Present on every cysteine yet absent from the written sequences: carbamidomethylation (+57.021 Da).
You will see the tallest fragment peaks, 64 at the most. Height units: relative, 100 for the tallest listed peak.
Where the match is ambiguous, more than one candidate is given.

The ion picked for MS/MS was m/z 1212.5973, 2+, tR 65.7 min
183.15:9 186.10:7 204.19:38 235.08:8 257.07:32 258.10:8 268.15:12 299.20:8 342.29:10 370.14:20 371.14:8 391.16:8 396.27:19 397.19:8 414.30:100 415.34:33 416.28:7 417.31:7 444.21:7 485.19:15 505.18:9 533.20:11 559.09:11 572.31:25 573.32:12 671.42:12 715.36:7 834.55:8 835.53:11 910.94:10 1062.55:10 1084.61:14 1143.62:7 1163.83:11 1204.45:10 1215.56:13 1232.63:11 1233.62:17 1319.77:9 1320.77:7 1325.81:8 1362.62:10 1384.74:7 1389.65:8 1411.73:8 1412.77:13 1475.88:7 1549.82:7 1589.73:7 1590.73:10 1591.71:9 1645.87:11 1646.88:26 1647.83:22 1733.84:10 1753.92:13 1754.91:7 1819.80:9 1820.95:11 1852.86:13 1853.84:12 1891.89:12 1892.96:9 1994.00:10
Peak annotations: nothing assigned
Call: unassigned
Precursor neutral mass: 2423.180 Da

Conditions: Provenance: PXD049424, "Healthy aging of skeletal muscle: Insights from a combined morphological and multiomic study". The origin of the sample is Homo sapiens. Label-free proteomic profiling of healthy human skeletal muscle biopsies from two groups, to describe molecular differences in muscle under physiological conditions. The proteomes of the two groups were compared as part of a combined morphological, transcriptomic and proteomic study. Sample conditions: material: skeletal muscle biopsy; clinical group: healthy (no neuromuscular disorder); extract: whole tissue protein lysate, tryptic digest. Digestion was done with trypsin. Acquisition details: instrument Orbitrap Fusion Lumos, fragmentation HCD. Expect fragment mass errors of up to 0.5 m/z.